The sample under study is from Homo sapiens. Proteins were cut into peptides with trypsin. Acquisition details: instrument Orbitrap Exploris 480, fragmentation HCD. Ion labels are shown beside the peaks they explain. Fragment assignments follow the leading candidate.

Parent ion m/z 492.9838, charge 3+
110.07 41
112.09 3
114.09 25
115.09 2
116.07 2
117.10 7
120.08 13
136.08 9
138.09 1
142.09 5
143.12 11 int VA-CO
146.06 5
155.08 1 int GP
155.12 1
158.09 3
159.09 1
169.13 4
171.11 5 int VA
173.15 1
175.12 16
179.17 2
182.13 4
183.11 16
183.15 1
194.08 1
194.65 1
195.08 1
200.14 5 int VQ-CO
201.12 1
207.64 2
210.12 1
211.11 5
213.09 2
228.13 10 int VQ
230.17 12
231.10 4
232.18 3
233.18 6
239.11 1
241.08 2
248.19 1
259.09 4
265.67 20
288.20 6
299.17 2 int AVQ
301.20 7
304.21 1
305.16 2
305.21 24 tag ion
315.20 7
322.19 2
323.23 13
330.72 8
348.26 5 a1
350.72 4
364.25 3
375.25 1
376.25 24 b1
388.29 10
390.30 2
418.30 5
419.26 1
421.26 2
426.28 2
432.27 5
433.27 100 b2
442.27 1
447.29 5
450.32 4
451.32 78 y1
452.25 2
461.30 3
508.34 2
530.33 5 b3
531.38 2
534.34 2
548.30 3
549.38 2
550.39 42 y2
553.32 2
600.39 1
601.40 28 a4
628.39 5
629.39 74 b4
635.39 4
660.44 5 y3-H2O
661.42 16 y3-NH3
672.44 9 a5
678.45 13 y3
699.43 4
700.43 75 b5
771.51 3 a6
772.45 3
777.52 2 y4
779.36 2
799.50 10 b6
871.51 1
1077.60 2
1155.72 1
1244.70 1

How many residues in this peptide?
Length: 9 residues.

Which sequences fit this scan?
(+304.21)-AGPVAVQVK(+304.21) (0.99)

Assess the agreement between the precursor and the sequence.
theoretical_mz=492.9846; error=-1.7 ppm.

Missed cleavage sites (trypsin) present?
No missed sites.